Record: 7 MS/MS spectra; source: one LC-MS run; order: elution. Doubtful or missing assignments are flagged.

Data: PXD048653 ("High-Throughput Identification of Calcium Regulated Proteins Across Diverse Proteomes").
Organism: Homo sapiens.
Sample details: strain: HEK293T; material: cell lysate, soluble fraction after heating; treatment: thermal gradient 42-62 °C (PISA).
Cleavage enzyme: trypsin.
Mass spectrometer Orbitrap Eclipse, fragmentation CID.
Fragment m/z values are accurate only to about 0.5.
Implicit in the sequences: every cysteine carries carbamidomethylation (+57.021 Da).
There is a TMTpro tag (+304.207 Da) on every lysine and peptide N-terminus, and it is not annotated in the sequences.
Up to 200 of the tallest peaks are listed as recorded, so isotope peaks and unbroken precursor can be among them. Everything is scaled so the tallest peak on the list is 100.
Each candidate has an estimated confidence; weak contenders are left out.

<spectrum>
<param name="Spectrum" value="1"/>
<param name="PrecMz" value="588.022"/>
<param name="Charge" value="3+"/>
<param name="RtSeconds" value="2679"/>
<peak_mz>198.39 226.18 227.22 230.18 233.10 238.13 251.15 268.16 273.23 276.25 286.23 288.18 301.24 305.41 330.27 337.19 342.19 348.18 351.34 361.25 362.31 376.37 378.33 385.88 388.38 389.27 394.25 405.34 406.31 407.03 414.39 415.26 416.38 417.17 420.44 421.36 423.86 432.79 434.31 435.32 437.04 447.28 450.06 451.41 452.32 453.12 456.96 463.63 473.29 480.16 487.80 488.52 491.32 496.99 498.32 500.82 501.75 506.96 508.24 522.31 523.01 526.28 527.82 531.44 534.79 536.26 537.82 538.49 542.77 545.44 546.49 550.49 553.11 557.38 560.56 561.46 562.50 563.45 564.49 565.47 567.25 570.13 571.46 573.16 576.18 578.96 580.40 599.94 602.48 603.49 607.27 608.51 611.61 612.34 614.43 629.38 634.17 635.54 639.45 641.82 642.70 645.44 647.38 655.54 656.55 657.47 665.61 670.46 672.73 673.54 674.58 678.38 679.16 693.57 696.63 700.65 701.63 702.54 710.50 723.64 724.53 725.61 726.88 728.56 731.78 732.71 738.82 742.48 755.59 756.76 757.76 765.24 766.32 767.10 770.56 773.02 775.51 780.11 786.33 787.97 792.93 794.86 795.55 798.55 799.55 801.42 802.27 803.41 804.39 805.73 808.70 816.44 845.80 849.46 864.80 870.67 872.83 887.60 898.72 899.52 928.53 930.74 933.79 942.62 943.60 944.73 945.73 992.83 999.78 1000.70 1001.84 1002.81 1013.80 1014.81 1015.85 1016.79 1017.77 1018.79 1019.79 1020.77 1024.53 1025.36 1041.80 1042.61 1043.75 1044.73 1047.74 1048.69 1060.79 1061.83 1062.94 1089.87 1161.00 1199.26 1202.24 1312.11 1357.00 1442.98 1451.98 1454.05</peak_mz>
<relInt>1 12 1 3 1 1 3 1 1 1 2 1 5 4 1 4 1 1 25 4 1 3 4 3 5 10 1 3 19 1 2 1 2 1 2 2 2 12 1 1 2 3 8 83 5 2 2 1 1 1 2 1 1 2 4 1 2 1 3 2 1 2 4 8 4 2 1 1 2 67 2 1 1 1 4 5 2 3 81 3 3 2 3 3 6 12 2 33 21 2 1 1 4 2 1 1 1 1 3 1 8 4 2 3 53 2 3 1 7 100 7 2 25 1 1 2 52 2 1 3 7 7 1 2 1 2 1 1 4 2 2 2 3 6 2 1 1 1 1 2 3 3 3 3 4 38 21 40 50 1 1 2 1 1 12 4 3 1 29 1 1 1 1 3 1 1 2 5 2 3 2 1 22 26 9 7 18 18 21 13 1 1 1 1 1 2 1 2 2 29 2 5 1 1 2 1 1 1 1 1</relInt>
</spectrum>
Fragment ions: y1 at 451.41; y1++ at 226.18; y2 at 564.49; y3 at 701.63; y3++ at 351.34; y4 at 864.80; y4++ at 432.79; y5 at 992.83; y6 at 1089.87; y6++ at 545.44; y9++ at 679.16; b1 at 406.31; b3 at 602.48; b4 at 673.54; b6 at 898.72; b7 at 1061.83; b8++ at 599.94; b9++ at 656.55; b4-H2O at 655.54; a1 at 378.33; y1 M+1 at 452.32; y2 M+1 at 565.47; b3 M+1 at 603.49; b4 M+1 at 674.58; y3 M+1 at 702.54; b6 M+1 at 899.52; b7 M+1 at 1062.94
Candidates, best first:
  TPVAPQYHLK | 0.99
Backbone bonds with an ion: 8 of 9 | From protein: NHS-like protein 1 (NHSL1, Q5SYE7)

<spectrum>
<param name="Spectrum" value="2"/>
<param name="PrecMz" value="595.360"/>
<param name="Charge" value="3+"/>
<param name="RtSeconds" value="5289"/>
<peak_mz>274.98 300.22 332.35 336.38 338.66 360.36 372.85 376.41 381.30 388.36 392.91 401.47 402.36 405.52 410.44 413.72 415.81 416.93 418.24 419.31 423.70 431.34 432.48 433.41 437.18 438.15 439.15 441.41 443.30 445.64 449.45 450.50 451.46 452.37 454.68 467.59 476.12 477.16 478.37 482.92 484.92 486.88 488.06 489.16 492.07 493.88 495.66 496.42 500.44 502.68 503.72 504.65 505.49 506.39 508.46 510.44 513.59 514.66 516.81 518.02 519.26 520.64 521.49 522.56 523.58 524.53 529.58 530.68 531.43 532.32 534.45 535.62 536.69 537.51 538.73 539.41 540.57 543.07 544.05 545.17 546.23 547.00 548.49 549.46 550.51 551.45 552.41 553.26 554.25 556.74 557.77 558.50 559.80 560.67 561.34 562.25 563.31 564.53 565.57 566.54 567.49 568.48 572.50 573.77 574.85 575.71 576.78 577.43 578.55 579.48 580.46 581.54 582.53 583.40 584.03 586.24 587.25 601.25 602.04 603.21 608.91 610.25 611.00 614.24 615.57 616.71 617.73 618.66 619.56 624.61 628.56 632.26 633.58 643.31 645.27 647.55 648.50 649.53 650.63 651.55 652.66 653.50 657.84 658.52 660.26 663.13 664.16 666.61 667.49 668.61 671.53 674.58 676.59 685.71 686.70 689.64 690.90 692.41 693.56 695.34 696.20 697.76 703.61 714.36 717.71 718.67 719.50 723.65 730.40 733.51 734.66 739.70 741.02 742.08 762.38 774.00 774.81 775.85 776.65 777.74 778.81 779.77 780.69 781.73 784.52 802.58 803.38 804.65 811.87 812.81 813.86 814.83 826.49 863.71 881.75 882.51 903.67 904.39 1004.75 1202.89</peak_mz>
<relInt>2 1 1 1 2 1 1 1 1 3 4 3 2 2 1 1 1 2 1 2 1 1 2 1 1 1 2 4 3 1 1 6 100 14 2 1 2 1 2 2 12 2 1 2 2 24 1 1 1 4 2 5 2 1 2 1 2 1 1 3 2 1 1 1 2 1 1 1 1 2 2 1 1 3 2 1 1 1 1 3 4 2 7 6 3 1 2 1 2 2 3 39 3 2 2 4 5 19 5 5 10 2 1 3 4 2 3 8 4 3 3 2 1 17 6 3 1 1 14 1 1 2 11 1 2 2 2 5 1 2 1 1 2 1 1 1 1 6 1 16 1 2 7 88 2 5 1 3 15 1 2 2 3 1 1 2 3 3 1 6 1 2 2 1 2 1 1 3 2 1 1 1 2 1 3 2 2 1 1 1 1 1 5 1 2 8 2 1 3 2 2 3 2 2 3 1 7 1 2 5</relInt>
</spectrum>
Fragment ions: y1 at 451.46; y2 at 564.53; y3 at 651.55; y5++ at 441.41; y7++ at 548.49; b5 at 802.58; b6 at 903.67; b8++ at 567.49; b9++ at 611.00; b10++ at 667.49; y3-H2O at 633.58; b7-H2O++ at 493.88; b8-H2O++ at 558.50; b9-H2O++ at 602.04; b10-H2O++ at 658.52; y2 M+1 at 565.57; y3 M+1 at 652.66; b5 M+1 at 803.38
Candidates, best first:
  PSISITTESLK | 0.99
Backbone bonds with an ion: 6 of 10 | From protein: Apoptotic chromatin condensation inducer in the nucleus (ACIN1, Q9UKV3)

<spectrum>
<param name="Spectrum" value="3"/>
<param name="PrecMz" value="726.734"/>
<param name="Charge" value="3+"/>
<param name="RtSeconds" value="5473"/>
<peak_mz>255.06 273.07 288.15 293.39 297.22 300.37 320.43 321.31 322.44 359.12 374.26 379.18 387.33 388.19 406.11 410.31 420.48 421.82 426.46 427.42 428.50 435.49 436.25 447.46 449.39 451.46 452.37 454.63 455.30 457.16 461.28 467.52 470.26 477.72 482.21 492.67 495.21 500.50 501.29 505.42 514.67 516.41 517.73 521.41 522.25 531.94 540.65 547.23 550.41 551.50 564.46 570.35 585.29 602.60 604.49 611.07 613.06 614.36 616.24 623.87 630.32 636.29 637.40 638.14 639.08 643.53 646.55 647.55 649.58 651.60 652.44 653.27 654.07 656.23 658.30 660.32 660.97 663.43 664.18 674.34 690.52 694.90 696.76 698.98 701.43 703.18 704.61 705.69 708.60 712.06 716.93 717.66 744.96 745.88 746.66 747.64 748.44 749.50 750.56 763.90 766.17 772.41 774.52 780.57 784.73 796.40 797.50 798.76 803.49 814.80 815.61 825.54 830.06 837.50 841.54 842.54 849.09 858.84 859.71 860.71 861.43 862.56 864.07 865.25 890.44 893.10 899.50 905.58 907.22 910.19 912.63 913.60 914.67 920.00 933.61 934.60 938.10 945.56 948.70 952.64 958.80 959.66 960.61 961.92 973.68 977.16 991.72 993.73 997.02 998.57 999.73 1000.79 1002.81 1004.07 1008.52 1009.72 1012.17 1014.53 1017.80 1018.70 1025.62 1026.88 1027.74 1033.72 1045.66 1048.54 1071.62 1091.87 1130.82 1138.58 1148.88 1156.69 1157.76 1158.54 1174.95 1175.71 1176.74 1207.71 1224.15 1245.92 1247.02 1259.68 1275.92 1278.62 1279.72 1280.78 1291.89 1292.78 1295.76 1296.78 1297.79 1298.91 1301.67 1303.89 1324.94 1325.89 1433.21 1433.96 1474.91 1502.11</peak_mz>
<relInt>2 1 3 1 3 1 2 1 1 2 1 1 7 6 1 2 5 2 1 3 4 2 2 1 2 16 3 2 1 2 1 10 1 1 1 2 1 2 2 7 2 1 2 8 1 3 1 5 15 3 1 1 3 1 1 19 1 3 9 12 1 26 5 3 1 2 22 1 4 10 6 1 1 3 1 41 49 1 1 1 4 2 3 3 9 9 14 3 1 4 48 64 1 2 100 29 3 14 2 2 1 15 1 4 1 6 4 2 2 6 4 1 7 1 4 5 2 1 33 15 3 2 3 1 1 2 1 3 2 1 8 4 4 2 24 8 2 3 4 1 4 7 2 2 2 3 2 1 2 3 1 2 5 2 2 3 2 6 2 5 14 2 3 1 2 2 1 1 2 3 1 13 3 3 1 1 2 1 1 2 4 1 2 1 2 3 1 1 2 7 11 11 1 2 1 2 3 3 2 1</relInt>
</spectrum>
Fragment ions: y1 at 451.46; y2 at 550.41; y3 at 649.58; y4 at 746.66; y5 at 859.71; y6 at 958.80; y8++ at 623.87; y10++ at 772.41; b2 at 521.41; b3 at 636.29; b4 at 796.40; b5 at 933.61; b5++ at 467.52; b7++ at 611.07; b8++ at 660.32; b9++ at 716.93; b8-H2O++ at 651.60; y1 M+1 at 452.37; b2 M+1 at 522.25; y2 M+1 at 551.50; b3 M+1 at 637.40; y4 M+1 at 747.64; b4 M+1 at 797.50; y5 M+1 at 860.71; b5 M+1 at 934.60
Candidates, best first:
  TDDCHPW(kyn)VLPVVK | 0.90
Backbone bonds with an ion: 10 of 12 | From protein: Aspartate aminotransferase, cytoplasmic (GOT1, P17174)

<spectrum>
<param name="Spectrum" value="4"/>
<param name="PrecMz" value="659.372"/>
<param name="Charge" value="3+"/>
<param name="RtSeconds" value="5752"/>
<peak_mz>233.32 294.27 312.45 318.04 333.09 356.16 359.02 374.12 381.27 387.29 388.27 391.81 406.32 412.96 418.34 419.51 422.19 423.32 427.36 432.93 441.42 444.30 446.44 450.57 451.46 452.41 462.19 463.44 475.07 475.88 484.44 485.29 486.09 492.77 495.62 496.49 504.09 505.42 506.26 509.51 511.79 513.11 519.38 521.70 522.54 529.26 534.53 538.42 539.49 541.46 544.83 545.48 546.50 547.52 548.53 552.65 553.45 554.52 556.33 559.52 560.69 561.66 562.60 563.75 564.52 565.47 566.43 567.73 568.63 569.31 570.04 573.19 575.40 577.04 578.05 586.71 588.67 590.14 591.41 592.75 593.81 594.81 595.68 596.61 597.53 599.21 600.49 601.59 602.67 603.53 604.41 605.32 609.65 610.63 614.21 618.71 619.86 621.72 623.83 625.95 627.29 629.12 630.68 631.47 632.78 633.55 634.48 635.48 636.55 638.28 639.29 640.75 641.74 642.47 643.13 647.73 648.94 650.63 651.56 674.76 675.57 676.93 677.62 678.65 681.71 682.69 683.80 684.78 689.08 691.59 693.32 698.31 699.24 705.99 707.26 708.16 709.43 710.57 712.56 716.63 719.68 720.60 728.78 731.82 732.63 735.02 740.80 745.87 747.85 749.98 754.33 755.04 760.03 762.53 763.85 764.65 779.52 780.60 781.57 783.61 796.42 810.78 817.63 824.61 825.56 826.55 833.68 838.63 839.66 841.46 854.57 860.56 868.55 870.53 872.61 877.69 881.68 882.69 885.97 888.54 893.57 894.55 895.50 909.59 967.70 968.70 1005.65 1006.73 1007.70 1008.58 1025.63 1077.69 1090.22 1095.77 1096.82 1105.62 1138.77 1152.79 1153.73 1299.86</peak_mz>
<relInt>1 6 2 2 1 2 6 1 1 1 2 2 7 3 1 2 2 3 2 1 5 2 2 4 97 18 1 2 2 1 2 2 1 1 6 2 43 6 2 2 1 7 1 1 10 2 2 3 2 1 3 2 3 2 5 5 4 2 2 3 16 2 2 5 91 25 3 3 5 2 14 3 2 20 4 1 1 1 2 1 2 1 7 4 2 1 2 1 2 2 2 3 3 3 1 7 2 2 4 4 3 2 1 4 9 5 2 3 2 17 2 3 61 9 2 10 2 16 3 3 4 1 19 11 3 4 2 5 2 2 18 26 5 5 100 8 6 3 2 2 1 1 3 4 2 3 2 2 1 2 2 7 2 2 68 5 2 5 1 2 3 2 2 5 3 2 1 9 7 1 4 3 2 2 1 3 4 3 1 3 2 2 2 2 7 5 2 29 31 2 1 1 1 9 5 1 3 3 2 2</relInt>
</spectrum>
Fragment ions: y1 at 451.46; y2 at 564.52; y3 at 677.62; y4 at 824.61; y5 at 881.68; y5++ at 441.42; y6++ at 505.42; y7 at 1138.77; y7++ at 570.04; b1 at 406.32; b4 at 838.63; b5 at 967.70; b6 at 1095.77; b7 at 1152.79; b7++ at 577.04; b8++ at 650.63; b9++ at 707.26; b10++ at 763.85; b8-H2O++ at 641.74; y1 M+1 at 452.41; y2 M+1 at 565.47; y4 M+1 at 825.56; b5 M+1 at 968.70; b6 M+1 at 1096.82; b7 M+1 at 1153.73
Candidates, best first:
  TW(kyn)LEEQGM(ox)ILK | 0.90
Backbone bonds with an ion: 8 of 10 | From protein: DNA ligase 1 (LIG1, P18858)

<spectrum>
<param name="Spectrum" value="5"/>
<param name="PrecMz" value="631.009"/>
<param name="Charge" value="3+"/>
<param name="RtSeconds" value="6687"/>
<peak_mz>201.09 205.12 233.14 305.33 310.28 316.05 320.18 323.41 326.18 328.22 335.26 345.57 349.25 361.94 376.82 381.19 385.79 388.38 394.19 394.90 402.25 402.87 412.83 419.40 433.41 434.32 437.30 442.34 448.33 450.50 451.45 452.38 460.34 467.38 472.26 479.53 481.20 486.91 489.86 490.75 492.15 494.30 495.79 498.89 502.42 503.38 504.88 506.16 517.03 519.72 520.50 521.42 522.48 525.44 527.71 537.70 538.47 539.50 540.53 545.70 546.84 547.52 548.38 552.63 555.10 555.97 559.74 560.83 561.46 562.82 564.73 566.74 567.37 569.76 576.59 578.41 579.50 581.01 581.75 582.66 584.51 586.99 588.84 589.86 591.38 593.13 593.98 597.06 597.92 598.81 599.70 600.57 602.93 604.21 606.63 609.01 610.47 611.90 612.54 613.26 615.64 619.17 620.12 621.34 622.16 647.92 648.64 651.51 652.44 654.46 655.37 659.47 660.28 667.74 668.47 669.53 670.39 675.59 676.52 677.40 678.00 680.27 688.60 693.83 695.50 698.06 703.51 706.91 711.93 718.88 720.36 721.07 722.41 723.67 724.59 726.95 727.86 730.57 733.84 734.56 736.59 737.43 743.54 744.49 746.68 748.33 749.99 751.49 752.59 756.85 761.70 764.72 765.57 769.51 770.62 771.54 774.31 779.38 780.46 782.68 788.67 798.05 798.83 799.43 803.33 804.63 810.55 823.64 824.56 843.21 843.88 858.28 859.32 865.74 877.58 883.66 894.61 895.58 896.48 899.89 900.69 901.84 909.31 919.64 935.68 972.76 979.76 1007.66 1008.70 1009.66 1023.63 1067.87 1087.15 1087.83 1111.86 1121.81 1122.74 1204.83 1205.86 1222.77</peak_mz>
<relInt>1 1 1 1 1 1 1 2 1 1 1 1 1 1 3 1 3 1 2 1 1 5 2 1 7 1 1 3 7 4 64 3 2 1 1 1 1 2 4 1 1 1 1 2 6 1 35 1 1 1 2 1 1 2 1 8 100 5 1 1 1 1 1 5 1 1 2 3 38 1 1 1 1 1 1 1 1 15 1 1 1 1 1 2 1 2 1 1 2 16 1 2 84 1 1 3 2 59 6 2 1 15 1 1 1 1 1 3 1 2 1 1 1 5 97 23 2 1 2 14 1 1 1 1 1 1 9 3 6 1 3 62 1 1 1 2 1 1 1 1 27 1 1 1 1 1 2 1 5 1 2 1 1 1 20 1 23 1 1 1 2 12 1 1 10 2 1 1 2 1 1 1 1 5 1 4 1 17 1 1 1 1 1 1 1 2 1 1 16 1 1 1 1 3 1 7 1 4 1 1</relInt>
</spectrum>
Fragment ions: y1 at 451.45; y2 at 538.47; y3 at 669.53; y4 at 770.62; y5 at 883.66; y5++ at 442.34; y8++ at 598.81; b4 at 824.56; b5 at 895.58; b5++ at 448.33; b6 at 1008.70; b6++ at 504.88; b7 at 1121.81; b7++ at 561.46; b8++ at 611.90; b10++ at 721.07; y2-H2O at 520.50; y3-H2O at 651.51; y4-H2O at 752.59; b8-H2O at 1204.83; b8-H2O++ at 602.93; b9-H2O++ at 668.47; b9++ or b3-H2O at 677.40; y1 M+1 at 452.38; y2-H2O M+1 at 521.42; y2 M+1 at 539.50; y3-H2O M+1 at 652.44; y3 M+1 at 670.39; y4 M+1 at 771.54; b5 M+1 at 896.48; b6 M+1 at 1009.66; b7 M+1 at 1122.74; b8-H2O M+1 at 1205.86
Candidates, best first:
  GW(diox)DEALLTMSK | 0.75
  anything else | 0.25

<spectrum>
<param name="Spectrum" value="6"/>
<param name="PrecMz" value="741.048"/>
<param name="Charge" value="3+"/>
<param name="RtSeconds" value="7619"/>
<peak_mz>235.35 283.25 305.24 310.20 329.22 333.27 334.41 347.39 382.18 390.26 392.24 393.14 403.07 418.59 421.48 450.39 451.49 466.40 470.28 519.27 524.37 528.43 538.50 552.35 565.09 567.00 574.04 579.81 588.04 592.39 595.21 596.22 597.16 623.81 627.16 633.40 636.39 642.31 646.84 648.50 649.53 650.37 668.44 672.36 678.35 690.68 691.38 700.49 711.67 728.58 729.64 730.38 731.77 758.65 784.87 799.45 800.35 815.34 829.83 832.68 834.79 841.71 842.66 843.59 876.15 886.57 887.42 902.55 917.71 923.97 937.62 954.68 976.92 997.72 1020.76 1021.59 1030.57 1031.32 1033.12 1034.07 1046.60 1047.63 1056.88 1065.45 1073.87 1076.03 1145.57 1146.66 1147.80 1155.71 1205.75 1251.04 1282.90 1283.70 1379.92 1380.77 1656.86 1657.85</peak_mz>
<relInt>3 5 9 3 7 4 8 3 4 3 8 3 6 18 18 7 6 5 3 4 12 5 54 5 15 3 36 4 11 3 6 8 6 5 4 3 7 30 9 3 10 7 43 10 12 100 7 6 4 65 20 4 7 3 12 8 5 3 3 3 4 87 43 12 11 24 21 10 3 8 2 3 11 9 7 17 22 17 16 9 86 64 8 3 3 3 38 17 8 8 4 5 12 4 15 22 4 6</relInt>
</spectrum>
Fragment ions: y5 at 636.39; y6 at 799.45; y7 at 886.57; y8 at 1046.60; y9 at 1145.57; y10 at 1282.90; y11 at 1379.92; y11++ at 690.68; b1 at 418.59; b3 at 728.58; b4 at 841.71; b4++ at 421.48; b6++ at 538.50; b7++ at 588.04; a3 at 700.49; b3 M+1 at 729.64; b4 M+1 at 842.66; y8 M+1 at 1047.63; y9 M+1 at 1146.66
Candidates, best first:
  LFYLPHVCSYTCLSR at M+1 | 0.99
Backbone bonds with an ion: 9 of 14 | From protein: Histone-lysine N-methyltransferase SETDB1 (SETDB1, Q15047)

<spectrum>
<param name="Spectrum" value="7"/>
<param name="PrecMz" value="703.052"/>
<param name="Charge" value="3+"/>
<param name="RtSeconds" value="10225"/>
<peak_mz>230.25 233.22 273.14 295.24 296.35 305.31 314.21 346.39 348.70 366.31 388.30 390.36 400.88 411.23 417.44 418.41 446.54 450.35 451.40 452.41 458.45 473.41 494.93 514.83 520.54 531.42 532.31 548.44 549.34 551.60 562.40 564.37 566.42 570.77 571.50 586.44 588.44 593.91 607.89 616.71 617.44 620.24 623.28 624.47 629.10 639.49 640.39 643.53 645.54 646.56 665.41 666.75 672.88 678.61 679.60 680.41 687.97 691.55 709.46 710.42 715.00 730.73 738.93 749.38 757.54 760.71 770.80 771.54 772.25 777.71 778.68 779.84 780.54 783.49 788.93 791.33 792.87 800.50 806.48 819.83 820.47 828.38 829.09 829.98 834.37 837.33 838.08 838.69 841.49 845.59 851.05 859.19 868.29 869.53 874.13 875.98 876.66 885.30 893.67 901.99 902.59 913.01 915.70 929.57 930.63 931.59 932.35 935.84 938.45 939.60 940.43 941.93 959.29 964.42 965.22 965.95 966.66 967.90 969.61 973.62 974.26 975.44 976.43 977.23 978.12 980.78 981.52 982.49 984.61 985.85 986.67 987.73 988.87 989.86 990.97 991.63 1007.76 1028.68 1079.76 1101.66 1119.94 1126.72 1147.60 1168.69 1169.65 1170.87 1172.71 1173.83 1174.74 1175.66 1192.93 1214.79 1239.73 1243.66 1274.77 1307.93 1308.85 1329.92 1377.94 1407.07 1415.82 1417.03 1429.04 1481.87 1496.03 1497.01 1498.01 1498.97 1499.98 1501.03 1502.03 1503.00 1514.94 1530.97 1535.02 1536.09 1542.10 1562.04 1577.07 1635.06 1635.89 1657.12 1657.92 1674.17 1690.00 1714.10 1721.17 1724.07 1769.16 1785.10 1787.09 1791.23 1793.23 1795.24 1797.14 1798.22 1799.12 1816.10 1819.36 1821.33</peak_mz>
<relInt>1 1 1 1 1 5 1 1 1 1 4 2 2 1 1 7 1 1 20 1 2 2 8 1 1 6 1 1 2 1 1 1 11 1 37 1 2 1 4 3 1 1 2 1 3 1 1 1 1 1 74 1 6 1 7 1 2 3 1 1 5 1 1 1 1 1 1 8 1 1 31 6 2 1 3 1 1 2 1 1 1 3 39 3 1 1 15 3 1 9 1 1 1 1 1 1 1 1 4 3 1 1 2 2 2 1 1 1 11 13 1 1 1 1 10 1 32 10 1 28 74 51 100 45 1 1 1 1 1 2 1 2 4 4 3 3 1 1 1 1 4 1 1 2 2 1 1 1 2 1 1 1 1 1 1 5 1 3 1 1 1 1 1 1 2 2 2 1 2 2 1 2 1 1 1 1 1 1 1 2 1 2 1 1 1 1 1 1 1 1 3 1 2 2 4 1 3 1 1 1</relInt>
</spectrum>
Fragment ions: nothing assigned
Candidates, best first: unknown